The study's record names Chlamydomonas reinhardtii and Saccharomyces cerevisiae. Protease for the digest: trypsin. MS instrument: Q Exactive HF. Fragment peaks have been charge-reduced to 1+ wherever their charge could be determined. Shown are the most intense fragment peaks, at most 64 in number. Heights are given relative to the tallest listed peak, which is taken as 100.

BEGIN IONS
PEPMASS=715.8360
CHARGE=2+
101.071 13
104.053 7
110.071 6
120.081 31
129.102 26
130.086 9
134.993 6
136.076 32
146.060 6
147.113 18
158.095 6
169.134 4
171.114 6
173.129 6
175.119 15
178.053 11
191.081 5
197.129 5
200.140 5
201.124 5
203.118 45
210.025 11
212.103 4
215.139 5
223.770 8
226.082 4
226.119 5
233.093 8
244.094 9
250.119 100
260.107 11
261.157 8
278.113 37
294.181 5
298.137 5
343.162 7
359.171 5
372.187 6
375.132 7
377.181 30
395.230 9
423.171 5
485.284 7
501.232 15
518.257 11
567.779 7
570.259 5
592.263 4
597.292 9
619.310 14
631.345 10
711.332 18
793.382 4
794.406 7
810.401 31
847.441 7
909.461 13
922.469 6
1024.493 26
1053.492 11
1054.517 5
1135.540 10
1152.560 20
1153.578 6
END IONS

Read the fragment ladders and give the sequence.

Converting the precursor at m/z 715.8360 (2+) to neutral mass gives 1429.657 Da.

Start at 19.018 (water plus a proton) and follow the y series from the C-terminus:
y1 147.113: +128.095 = K
y2 294.181: +147.068 = F
y3 395.230: +101.049 = T
y5 597.292: +202.062 = tentatively A + M, or D + S, order unknown
y6 711.332: +114.040 = N
y7 810.401: +99.069 = V
y8 909.461: +99.060 = V
y9 1024.493: +115.032 = D
y10 1152.560: +128.067 = Q
Last y ion to MH+: 278.10 = tentatively D + Y, or F + M, order unknown

The steps fix (278.10 Da)QDVVN(202.062 Da)TFK, where a mass stands for residues that they leave open.

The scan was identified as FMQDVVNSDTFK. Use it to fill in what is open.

278.10 Da is FM, whose residues add up to 278.109.
202.062 Da is SD, whose residues add up to 202.059.
Whole peptide: calculated 1429.655 Da, measured 1429.657.

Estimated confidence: almost certain
Assignments:
147.113,y(1)
294.181,y(2)
395.230,y(3)
597.292,y(5)
711.332,y(6)
810.401,y(7)
909.461,y(8)
1024.493,y(9)
1152.560,y(10)
129.102,y(1)-18
130.086,y(1)-17
567.779,y(10)-18^2
343.162,internal QDV
375.132,internal MQD
101.071,Q immonium
104.053,M immonium
120.081,F immonium